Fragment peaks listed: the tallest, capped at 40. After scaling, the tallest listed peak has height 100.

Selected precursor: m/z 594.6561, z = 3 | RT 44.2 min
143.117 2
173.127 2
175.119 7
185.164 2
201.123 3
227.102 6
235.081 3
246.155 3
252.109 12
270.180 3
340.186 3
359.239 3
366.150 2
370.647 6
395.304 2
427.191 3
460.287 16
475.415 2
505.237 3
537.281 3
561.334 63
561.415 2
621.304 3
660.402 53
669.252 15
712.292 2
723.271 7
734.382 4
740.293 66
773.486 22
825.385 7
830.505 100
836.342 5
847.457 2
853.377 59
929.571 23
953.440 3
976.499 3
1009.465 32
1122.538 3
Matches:
1) NHNSTDALVGLVTTLAR	0.99
Monoisotopic mass: 1780.9432 Da
Share of listed intensity explained: 93%
Cleavages seen: 13 of 16
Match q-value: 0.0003
Measured neutral mass: 1780.946 Da
Order not fixed by the main ion series: N1-H2, S4-D6
Assignments: 173.127 (int VT-CO), 175.119 (y1), 201.123 (int VT), 235.081 (b2-NH3), 246.155 (y2), 252.109 (b2), 270.180 (int LVG), 359.239 (y3), 366.150 (b3), 370.647 (b7 2+), 427.191 (b8 2+), 460.287 (y4), 505.237 (b10 2+), 561.334 (y5), 660.402 (y6), 669.252 (b6), 723.271 (b7-NH3), 740.293 (b7), 773.486 (y7), 825.385 (a8), 830.505 (y8), 836.342 (b8-NH3), 853.377 (b8), 929.571 (y9), 1009.465 (b10), 1122.538 (b11)

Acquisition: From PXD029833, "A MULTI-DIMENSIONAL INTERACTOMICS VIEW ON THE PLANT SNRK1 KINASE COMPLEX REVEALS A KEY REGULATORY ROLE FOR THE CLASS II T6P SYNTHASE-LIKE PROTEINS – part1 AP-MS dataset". Biological source: Arabidopsis thaliana. Protease used: trypsin.